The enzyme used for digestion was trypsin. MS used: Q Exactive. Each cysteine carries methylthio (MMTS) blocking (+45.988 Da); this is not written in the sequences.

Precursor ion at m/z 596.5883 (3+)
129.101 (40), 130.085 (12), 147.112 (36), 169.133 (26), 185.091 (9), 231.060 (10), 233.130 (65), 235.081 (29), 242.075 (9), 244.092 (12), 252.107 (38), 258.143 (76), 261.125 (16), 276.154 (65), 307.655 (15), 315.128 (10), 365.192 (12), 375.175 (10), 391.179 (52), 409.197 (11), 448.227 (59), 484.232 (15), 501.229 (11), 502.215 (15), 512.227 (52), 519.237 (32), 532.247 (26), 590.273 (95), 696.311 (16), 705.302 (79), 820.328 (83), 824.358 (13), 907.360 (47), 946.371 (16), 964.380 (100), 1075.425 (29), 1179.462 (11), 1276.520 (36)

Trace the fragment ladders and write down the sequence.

At charge 3+, a precursor m/z of 596.5883 gives a neutral mass of 1786.743 Da.

The y series goes from the C-terminus, and its starting value is water plus a proton (19.018):
y1 147.112: +128.094 = K
y2 276.154: +129.042 = E
y3 391.179: +115.025 = D
y4 519.237: +128.058 = Q
y5 590.273: +71.036 = A
y6 705.302: +115.029 = D
y7 820.328: +115.026 = D
y8 907.360: +87.032 = S
y9 964.380: +57.020 = G
y11 1179.462: +215.082 = maybe N + T, or Q + S; order not shown
y12 1276.520: +97.058 = P
From the final y ion to the full peptide (MH+): 511.23 = a gap, not read here

b-ion ladder, read starting at the N-terminus, from a single proton (1.007):
b2 261.125: +260.118 = maybe L/I + M(+15.99), or P + Y; order not shown
b4 512.227: +251.102 = maybe H + N; order not shown
b6 696.311: +184.084 = maybe P + S; order not shown
b7 824.358: +128.047 = Q

Between the cleavages of b 696.311 and y 1179.462, by the precursor mass: 87.02 = S

From these steps alone: [gap 260.118][gap 251.102]PSQGSDDAQDEK.

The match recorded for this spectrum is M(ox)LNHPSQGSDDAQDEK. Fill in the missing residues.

The gap of 260.118 is M(ox)L, calculated 260.119.
The gap of 251.102 is NH, calculated 251.102.
The peptide's calculated mass is 1786.743 Da.

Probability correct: 99%
Annotation: {"y1+ +K": 147.11, "y2+ +E": 276.15, "y3+ +D": 391.18, "y4+ +Q": 519.24, "y5+ +A": 590.27, "y6+ +D": 705.30, "y7+ +D": 820.33, "y8+ +S": 907.36, "y9+ +G": 964.38, "y11+ +SQ": 1179.46, "y12+ +P": 1276.52, "b2+ +M(ox)L": 261.13, "b4+ +NH": 512.23, "b6+ +PS": 696.31, "b7+ +Q": 824.36, "y1-H2O+": 129.10, "y1-NH3+": 130.09, "y2-H2O+": 258.14, "y4-H2O+": 501.23, "y4-NH3+": 502.22, "y9-H2O+": 946.37, "b4-CH4SO+": 448.23, "a2+": 233.13, "a4+": 484.23, "internal PS": 185.09, "internal DD": 231.06, "internal QD": 244.09, "internal NH": 252.11, "internal DAQ": 315.13, "internal LNH": 365.19}